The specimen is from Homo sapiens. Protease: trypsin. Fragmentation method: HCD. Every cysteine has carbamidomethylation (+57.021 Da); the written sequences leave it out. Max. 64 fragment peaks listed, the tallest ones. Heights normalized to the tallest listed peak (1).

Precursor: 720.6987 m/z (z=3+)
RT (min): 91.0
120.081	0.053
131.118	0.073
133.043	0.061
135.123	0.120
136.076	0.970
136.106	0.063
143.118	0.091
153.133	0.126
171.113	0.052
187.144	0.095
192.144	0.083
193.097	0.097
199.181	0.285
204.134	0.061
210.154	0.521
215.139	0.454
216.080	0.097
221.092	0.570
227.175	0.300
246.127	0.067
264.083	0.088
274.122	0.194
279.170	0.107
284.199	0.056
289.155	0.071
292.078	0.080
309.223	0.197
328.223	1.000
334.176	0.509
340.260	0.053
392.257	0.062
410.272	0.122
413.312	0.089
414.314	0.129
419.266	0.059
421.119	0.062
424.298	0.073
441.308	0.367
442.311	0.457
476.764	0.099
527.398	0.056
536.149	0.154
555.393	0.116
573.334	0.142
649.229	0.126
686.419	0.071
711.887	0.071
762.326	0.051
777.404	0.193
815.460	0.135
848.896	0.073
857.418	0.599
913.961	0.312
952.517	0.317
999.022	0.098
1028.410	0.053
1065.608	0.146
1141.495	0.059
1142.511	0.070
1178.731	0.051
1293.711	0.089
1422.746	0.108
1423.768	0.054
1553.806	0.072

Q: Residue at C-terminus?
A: K = lysine.

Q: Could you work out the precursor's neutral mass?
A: It is 2159.074 Da, since (m/z − 1.00728) × 3 gives that value.

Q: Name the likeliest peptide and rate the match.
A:
1) YGIICMEDLIHEIYTVGK[+6.0201] (prob. 99%)

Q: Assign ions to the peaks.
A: imm. C(cam) 133.043 | y1-H2O+ 135.123 | imm. Y 136.076 | y1-NH3+ 136.106 | internal GI-CO 143.118 | y1+ 153.133 | internal GI 171.113 | y2-H2O+ 192.144 | a2+ 193.097 | internal II-CO 199.181 | y2+ 210.154 | b2+ 221.092 | internal II 227.175 | internal IC-CO 246.127 | internal CM-CO 264.083 | internal IC 274.122 | internal GII 284.199 | internal CM 292.078 | y3+ 309.223 | b3+ 334.176 | y4-H2O+ 392.257 | y4+ 410.272 | internal CME 421.119 | y8++ 476.764 | internal CMED 536.149 | y5+ 573.334 | y6+ 686.419 | y12++ 711.887 | y13++ 777.404 | y7+ 815.460 | y14++ 857.418 | y15++ 913.961 | y8+ 952.517 | y17++ 999.022 | y9+ 1065.608 | y11+ 1293.711 | y12+ 1422.746 | y12+ M+1 1423.768 | y13+ 1553.806

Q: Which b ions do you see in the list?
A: b2 and b3.